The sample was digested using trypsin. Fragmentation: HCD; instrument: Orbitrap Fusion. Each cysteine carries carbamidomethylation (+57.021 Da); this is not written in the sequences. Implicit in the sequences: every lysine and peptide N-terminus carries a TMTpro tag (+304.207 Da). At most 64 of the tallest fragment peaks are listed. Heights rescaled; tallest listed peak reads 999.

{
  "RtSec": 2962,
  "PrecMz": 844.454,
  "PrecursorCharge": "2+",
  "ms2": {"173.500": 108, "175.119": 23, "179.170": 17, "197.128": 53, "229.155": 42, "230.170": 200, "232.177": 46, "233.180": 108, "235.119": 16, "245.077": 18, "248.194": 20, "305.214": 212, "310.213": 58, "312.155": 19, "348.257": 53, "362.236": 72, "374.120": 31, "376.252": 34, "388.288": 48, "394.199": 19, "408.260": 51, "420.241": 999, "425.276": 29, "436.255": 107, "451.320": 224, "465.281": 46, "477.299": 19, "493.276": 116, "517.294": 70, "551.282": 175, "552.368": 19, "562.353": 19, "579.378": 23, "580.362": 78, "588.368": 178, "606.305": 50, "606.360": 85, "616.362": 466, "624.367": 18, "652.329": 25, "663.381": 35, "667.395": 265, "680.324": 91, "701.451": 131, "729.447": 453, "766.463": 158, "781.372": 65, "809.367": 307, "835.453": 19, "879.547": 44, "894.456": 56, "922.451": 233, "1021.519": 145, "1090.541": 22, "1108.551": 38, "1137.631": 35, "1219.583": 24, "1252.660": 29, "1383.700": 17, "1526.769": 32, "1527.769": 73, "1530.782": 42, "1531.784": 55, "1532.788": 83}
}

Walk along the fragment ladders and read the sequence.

The neutral mass is 1686.893 Da for the 2+ precursor at m/z 844.454.

The y ions, taken from the C-terminus, build up from water plus a proton (19.018):
y1 451.320: +432.302 = K(+304.21)
y2 580.362: +129.042 = E
y3 667.395: +87.033 = S
y4 766.463: +99.068 = V
y5 879.547: +113.084 = L/I
y7 1137.631: +258.084 = perhaps E + E
y8 1252.660: +115.029 = D
Interval from the last y ion to the full peptide (MH+): 435.24 = M with the terminal +304.21

The b-ion series, read from the N-terminus, with a start of 1.007 (one proton):
b1 436.255: +435.248 = M with the terminal +304.21
b2 551.282: +115.027 = D
b3 680.324: +129.042 = E
b4 809.367: +129.043 = E
b5 922.451: +113.084 = L/I
b6 1021.519: +99.068 = V
b7 1108.551: +87.032 = S
Step from the last b ion to MH+ less water: 561.34 = a gap, perhaps E + K(+304.21)

It matches MDEEIVSEK, which is 1686.900 Da by calculation. The mass differences alone cannot distinguish L from I.

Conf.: 99%
Assignments:
b4 809.367
y3 667.395
b5 922.451
y1 451.320
tag ion 305.214
b2 551.282
y4 766.463
b6 1021.519
b1 436.255
b3 680.324
y2 580.362
a4 781.372
a5 894.456
a1 408.260
y5 879.547
b7 1108.551
y7 1137.631
DEE internal 374.120
y8 1252.660
a3 652.329
b8-H2O 1219.583
b7-H2O 1090.541
prec-H2O(2+) 835.453
y2-H2O 562.353